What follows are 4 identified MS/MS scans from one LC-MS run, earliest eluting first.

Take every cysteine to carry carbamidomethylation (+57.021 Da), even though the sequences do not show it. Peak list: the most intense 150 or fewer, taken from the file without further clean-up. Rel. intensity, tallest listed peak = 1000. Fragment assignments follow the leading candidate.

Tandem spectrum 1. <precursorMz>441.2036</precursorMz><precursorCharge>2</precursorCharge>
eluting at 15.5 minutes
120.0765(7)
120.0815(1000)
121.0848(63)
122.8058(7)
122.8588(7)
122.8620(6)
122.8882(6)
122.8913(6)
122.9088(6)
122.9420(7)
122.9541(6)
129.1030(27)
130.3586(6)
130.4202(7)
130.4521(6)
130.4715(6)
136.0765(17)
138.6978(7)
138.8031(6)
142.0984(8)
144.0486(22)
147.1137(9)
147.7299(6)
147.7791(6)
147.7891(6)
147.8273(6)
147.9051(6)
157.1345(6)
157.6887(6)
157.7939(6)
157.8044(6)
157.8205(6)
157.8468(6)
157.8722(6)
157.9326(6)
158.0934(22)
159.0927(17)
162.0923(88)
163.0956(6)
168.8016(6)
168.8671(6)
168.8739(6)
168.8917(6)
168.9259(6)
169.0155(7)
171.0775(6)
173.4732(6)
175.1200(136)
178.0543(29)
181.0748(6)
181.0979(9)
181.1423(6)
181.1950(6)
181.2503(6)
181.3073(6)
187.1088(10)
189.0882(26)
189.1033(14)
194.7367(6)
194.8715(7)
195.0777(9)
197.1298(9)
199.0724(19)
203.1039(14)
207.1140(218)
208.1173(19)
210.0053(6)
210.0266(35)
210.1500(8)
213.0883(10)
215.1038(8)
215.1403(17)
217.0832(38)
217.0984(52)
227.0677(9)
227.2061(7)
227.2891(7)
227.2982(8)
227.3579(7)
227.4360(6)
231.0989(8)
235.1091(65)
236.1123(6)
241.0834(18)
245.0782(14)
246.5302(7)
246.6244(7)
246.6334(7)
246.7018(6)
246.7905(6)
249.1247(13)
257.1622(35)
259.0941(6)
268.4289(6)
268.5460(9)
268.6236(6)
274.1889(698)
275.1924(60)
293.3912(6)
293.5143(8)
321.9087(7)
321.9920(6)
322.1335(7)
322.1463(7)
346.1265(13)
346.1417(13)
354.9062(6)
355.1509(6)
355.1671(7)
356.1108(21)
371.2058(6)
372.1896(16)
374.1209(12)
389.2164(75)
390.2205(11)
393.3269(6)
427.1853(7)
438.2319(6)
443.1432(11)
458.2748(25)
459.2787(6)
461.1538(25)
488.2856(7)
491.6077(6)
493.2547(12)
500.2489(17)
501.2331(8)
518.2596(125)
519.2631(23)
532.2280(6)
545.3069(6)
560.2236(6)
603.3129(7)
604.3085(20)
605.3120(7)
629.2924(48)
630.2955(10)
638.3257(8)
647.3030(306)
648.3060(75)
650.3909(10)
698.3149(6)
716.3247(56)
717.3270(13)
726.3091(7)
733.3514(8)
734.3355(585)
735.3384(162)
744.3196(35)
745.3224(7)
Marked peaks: F immonium (120.0815) | F immonium iso1 (121.0848) | y1-NH3 (158.0934) | y1 (175.1200) | internal DV-CO (187.1088) | internal SE-CO (189.0882) | internal SE-H2O (199.0724) | a2 (207.1140) | a2 iso1 (208.1173) | internal DV (215.1038) | internal SE (217.0832) | b2-H2O (217.0984) | internal ED-H2O (227.0677) | internal EE-CO (231.0989) | b2 (235.1091) | b2 iso1 (236.1123) | internal EE-H2O (241.0834) | internal ED (245.0782) | y2-NH3 (257.1622) | internal EE (259.0941) | y2 (274.1889) | y2 iso1 (275.1924) | internal SEE (346.1265) | b3-H2O (346.1417) | internal EED-H2O (356.1108) | y3-H2O (371.2058) | y3-NH3 (372.1896) | internal EED (374.1209) | y3 (389.2164) | y3 iso1 (390.2205) | internal SEED (461.1538) | y4-H2O (500.2489) | y4-NH3 (501.2331) | y4 (518.2596) | y4 iso1 (519.2631) | y5-H2O (629.2924) | y5-H2O iso1 (630.2955) | y5 (647.3030) | y5 iso1 (648.3060) | y6-H2O (716.3247) | y6-H2O iso1 (717.3270) | y6 (734.3355) | y6 iso1 (735.3384)
Top candidate: FSEEDVR (0.99)
Elemental formula: C37H56N10O15; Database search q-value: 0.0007

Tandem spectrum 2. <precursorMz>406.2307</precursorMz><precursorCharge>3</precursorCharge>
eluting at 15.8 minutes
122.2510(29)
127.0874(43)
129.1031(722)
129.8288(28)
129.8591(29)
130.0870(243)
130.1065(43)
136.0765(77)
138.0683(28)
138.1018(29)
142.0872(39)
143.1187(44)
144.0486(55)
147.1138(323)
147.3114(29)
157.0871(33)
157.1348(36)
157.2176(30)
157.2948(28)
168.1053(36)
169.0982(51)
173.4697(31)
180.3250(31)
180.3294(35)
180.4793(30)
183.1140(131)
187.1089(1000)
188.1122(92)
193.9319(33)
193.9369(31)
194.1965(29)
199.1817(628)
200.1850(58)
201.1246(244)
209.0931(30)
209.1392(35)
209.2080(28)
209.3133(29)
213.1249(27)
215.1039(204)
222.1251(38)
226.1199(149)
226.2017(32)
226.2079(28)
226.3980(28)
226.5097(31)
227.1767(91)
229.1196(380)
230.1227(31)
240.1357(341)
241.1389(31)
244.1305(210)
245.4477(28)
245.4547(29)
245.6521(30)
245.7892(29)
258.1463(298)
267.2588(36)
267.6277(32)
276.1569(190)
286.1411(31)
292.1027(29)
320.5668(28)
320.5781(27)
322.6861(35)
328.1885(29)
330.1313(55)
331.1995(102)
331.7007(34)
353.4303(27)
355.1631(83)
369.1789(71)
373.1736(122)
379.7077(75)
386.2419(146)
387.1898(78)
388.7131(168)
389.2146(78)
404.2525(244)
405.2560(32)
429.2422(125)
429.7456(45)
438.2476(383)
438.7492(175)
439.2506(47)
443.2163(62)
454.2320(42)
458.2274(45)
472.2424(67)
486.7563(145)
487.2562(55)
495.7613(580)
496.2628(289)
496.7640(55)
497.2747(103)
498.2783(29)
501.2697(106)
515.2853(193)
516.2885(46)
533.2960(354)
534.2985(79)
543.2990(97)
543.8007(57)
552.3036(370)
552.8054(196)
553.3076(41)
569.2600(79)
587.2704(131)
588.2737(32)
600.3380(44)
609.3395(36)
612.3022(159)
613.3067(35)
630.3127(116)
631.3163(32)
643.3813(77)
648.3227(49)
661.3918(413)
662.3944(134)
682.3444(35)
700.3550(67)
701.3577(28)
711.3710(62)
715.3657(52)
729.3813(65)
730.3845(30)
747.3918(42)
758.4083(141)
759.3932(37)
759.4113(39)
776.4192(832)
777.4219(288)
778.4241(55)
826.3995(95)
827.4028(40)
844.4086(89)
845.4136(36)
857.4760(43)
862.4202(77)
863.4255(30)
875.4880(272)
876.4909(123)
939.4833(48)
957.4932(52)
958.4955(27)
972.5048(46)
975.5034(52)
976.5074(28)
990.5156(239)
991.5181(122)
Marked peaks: y1-H2O (129.1031) | y1-NH3 (130.0870) | y1 (147.1138) | internal DV-CO (187.1089) | internal DV-CO iso1 (188.1122) | a2 (199.1817) | a2 iso1 (200.1850) | internal LD-CO (201.1246) | internal DV (215.1039) | b2 (227.1767) | internal LD (229.1196) | internal LD iso1 (230.1227) | internal DK (244.1305) | y2-H2O (258.1463) | y2 (276.1569) | y5-NH3++ (322.6861) | internal LDV (328.1885) | internal DVD (330.1313) | y5++ (331.1995) | y5++ iso1 (331.7007) | internal DKE-H2O (355.1631) | internal EKE-H2O (369.1789) | internal DKE (373.1736) | y6-H2O++ (379.7077) | y3-H2O (386.2419) | internal EKE (387.1898) | y6++ (388.7131) | y6++ iso1 (389.2146) | y3 (404.2525) | y3 iso1 (405.2560) | y7-H2O++ (429.2422) | y7-H2O++ iso1 (429.7456) | y7++ (438.2476) | y7++ iso1 (438.7492) | y7++ iso2 (439.2506) | internal LDVD (443.2163) | internal DVDK (458.2274) | internal VDKE (472.2424) | y8-H2O++ (486.7563) | y8-H2O++ iso1 (487.2562) | y8++ (495.7613) | y8++ iso1 (496.2628) | y8++ iso2 (496.7640) | internal DKEK (501.2697) | y4-H2O (515.2853) | y4-H2O iso1 (516.2885) | y4 (533.2960) | y4 iso1 (534.2985) | y9-H2O++ (543.2990) | y9-H2O++ iso1 (543.8007) | y9++ (552.3036) | y9++ iso1 (552.8054) | y9++ iso2 (553.3076) | y5-H2O (643.3813) | y5 (661.3918) | y5 iso1 (662.3944) | y6-H2O (758.4083) | y6-NH3 (759.3932) | y6-H2O iso1 (759.4113) | y6 (776.4192) | y6 iso1 (777.4219) | y6 iso2 (778.4241) | y7-H2O (857.4760) | y7 (875.4880) | y7 iso1 (876.4909) | y8-H2O (972.5048) | y8 (990.5156) | y8 iso1 (991.5181)
Top candidate: ILDVDKEKEK (0.99)
Elemental formula: C53H93N13O19; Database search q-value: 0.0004

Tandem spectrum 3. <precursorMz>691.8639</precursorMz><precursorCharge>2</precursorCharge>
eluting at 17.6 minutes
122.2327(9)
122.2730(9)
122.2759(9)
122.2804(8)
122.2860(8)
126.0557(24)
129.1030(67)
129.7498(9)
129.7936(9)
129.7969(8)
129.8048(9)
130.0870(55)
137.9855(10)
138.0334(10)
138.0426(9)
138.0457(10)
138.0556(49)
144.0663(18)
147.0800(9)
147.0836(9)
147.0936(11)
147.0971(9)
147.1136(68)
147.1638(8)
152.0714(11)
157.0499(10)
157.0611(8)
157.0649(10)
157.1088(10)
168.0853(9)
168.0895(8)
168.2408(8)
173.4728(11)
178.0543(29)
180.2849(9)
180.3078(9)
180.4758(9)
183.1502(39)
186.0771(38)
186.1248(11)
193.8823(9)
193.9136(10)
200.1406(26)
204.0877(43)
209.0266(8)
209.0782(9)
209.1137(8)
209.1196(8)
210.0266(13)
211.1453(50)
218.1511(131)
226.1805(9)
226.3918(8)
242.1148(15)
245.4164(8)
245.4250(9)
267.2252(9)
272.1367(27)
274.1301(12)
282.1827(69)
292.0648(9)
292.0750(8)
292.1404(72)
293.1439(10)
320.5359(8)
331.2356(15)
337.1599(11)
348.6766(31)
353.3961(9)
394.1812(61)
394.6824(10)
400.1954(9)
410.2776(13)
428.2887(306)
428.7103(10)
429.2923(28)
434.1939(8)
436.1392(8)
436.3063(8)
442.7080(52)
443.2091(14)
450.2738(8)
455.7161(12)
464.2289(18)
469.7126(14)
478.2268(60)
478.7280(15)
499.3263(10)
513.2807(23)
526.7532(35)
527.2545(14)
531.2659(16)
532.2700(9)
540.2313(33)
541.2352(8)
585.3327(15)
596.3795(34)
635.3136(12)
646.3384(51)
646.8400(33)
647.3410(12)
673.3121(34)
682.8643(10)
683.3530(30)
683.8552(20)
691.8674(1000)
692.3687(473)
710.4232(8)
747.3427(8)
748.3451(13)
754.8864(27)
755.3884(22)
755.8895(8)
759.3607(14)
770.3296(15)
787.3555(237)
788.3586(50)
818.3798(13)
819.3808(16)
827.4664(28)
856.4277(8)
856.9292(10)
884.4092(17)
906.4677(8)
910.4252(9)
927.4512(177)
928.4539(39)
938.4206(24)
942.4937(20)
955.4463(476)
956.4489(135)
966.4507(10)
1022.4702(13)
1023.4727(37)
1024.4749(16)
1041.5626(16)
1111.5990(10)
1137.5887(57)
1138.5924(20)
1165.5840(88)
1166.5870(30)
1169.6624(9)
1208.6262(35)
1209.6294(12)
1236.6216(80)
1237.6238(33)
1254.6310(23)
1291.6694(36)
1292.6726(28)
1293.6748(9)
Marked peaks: y1-H2O (129.1030) | y1-NH3 (130.0870) | y1 (147.1136) | internal PL-CO (183.1502) | y2-H2O (200.1406) | internal PL (211.1453) | y2 (218.1511) | b2 (272.1367) | internal APL (282.1827) | y3 (331.2356) | b6++ (394.1812) | b6++ iso1 (394.6824) | b3 (400.1954) | y4-H2O (410.2776) | y4 (428.2887) | y4 iso1 (429.2923) | b7-NH3++ (434.1939) | b7++ (442.7080) | b7++ iso1 (443.2091) | internal PAPLA (450.2738) | b8-NH3++ (469.7126) | b8++ (478.2268) | b8++ iso1 (478.7280) | y5 (499.3263) | b4 (513.2807) | b9++ (526.7532) | b9++ iso1 (527.2545) | y6 (596.3795) | b5 (673.3121) | parent-H2O++ (682.8643) | parent-NH3++ (683.3530) | parent-NH3++ iso1 (683.8552) | parent++ (691.8674) | parent++ iso1 (692.3687) | y7 (710.4232) | a6 (759.3607) | b6-NH3 (770.3296) | b6 (787.3555) | b6 iso1 (788.3586) | b7 (884.4092) | a8 (927.4512) | a8 iso1 (928.4539) | b8-NH3 (938.4206) | b8 (955.4463) | b8 iso1 (956.4489) | y10 (1111.5990) | a10 (1137.5887) | a10 iso1 (1138.5924) | b10 (1165.5840) | b10 iso1 (1166.5870) | y11-H2O (1208.6262) | y11-H2O iso1 (1209.6294) | b11 (1236.6216) | b11 iso1 (1237.6238)
Top candidate: RDQLCNPAPLAK (0.99)
Elemental formula: C58H99N19O18S; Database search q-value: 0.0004

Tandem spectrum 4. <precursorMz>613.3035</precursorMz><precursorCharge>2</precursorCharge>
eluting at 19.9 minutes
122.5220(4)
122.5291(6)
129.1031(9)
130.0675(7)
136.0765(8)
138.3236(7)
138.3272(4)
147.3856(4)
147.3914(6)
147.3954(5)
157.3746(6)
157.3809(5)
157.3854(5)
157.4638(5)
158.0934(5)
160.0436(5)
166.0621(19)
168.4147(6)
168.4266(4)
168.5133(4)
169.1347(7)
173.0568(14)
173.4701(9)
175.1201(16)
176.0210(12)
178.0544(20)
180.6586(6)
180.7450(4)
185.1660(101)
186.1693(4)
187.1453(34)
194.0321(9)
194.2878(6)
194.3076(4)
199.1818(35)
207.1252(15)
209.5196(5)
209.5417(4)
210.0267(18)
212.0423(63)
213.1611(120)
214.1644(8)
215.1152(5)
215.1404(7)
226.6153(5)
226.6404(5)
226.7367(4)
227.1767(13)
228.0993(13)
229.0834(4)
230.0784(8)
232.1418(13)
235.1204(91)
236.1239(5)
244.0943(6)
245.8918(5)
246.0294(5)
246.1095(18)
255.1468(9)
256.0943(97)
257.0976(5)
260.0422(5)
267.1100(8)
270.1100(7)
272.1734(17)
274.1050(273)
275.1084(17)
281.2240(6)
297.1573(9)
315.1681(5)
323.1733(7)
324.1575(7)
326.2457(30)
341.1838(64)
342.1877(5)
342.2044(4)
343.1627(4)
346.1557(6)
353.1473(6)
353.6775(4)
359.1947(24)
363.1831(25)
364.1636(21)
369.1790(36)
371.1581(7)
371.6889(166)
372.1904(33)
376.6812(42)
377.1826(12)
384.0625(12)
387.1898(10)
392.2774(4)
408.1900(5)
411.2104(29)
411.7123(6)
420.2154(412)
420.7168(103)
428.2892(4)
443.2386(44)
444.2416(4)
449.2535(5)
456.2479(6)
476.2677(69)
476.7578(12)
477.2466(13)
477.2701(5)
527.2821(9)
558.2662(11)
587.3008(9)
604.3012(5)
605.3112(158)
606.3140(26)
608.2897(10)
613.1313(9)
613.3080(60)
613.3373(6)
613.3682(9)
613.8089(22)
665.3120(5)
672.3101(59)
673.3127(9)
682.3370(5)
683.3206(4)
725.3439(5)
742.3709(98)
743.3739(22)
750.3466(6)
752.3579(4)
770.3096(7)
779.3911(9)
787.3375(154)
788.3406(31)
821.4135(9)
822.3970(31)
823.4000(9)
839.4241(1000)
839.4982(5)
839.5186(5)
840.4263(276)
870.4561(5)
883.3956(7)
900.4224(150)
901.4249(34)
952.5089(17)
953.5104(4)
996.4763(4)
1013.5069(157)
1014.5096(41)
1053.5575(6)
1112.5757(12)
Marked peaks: y1-NH3 (158.0934) | b2 (173.0568) | y1 (175.1201) | internal TI-CO (187.1453) | internal PH-CO (207.1252) | y2-NH3 (215.1152) | internal TI (215.1404) | y2 (232.1418) | internal PH (235.1204) | internal PH iso1 (236.1239) | a3 (246.1095) | b3-H2O (256.0943) | b3-H2O iso1 (257.0976) | internal HE (267.1100) | b3 (274.1050) | b3 iso1 (275.1084) | y3-NH3 (346.1557) | a4 (359.1947) | y3 (363.1831) | internal PHE (364.1636) | b4-H2O (369.1790) | y6++ (371.6889) | y6++ iso1 (372.1904) | b4 (387.1898) | y7-H2O++ (411.2104) | y7-H2O++ iso1 (411.7123) | y7++ (420.2154) | y7++ iso1 (420.7168) | internal TIPH (449.2535) | y4 (476.2677) | y8++ (476.7578) | internal IPHE (477.2466) | y4 iso1 (477.2701) | y9++ (527.2821) | y5-H2O (587.3008) | parent-H2O++ (604.3012) | y5 (605.3112) | y5 iso1 (606.3140) | internal PHEIM (608.2897) | parent++ (613.3080) | parent++ iso1 (613.8089) | internal PHEIMG (665.3120) | y6-NH3 (725.3439) | y6 (742.3709) | y6 iso1 (743.3739) | b7 (750.3466) | y7-H2O (821.4135) | y7-NH3 (822.3970) | y7-NH3 iso1 (823.4000) | y7 (839.4241) | y7 iso1 (840.4263) | y8 (952.5089) | y8 iso1 (953.5104) | y9 (1053.5575)
Top candidate: GDTIPHEIMGR (0.99)
Elemental formula: C51H84N16O17S; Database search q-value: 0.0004

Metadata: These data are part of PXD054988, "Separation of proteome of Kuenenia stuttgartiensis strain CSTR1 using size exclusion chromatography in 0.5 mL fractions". The sample material stems from Candidatus Kuenenia stuttgartensis. Proteolysis: trypsin. Which instrument and fragmentation? Orbitrap Fusion and HCD.